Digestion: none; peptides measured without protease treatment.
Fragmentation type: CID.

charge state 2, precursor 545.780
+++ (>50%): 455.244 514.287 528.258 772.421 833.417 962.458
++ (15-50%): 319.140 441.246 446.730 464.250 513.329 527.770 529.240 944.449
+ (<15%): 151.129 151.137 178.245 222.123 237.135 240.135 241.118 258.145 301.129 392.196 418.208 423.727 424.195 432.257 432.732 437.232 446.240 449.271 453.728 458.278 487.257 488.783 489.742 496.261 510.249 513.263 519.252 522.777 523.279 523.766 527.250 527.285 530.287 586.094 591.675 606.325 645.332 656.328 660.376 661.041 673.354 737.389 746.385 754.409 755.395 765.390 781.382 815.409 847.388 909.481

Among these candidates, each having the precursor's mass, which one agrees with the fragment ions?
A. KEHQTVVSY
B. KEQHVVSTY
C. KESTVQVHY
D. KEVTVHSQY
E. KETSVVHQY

C; KESTVQVHY.

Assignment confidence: 0.99
What each peak is: 237.135 = VH internal, 240.135 = b2-H2O, 241.118 = b2-NH3, 258.145 = b2, 301.129 = y2-H2O, 319.140 = y2, 418.208 = y3, 446.240 = b8-H2O^2+, 446.730 = b8-NH3^2+, 455.244 = b8^2+, 527.285 = b5-H2O, 528.258 = y4-H2O, 529.240 = y4-NH3, 645.332 = y5, 656.328 = b6-NH3, 673.354 = b6, 746.385 = y6, 754.409 = b7-H2O, 755.395 = b7-NH3, 772.421 = b7, 815.409 = y7-H2O, 833.417 = y7, 909.481 = b8, 944.449 = y8-H2O, 962.458 = y8